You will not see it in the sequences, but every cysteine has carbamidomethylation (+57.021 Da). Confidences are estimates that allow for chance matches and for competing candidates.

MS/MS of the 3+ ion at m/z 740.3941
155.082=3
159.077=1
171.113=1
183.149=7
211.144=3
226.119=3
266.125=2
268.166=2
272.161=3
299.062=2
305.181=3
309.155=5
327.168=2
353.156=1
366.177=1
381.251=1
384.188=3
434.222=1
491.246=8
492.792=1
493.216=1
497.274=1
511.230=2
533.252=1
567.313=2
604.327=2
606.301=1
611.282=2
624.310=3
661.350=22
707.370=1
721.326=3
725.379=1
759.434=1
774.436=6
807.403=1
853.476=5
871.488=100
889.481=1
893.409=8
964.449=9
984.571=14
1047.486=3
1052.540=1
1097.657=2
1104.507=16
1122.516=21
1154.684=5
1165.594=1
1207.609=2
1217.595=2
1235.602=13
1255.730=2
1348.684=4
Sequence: AGHSGTLDPGATGLLPIGLGEGTK
Certainty: confident
Modified residues: none; Molecular formula: C96H159N27O33; Backbone bonds with an ion: 16 of 23; Protein: Probable tRNA pseudouridine synthase B (truB, A0A060HG65); Order not fixed by the main ion series: A1-H3, G5-T6, D8-G10, G22-K24
Annotation: 871.488 -> y9, 661.350 -> y7, 1122.516 -> b13, 1104.507 -> b13-H2O, 984.571 -> y10, 1235.602 -> b14, 964.449 -> b11, 491.246 -> y5, 893.409 -> b10, 183.149 -> LP-CO internal, 774.436 -> y8, 1154.684 -> y12, 853.476 -> y9-H2O, 1348.684 -> b15, 721.326 -> b8-H2O, 155.082 -> PG internal, 226.119 -> PGA internal, 1047.486 -> b12-H2O, 384.188 -> PGATG internal, 624.310 -> b7, 305.181 -> y3, 272.161 -> GTL internal, 211.144 -> LP internal, 1097.657 -> y11, 604.327 -> y6, 1207.609 -> a14, 511.230 -> b6, 266.125 -> b3, 327.168 -> PGAT internal, 567.313 -> PIGLGE internal, 268.166 -> PIG internal, 1255.730 -> y13, 1217.595 -> b14-H2O, 353.156 -> b4, 533.252 -> b12++, 381.251 -> GLLP internal, 497.274 -> PGATGL internal, 606.301 -> b7-H2O, 492.792 -> y10++, 493.216 -> b6-H2O, 434.222 -> y4, 159.077 -> GT internal, 171.113 -> GL internal

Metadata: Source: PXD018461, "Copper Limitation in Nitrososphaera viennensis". Origin (species): Nitrososphaera viennensis EN76. Sample details: strain: EN76; material: cells; treatment: copper limitation (TETA chelator); time: 13 days; extract: TRIzol protein extract. Protein cleavage by trypsin. The spectra were recorded on Q Exactive Plus. Fragment peaks have been charge-reduced to 1+ wherever their charge could be determined.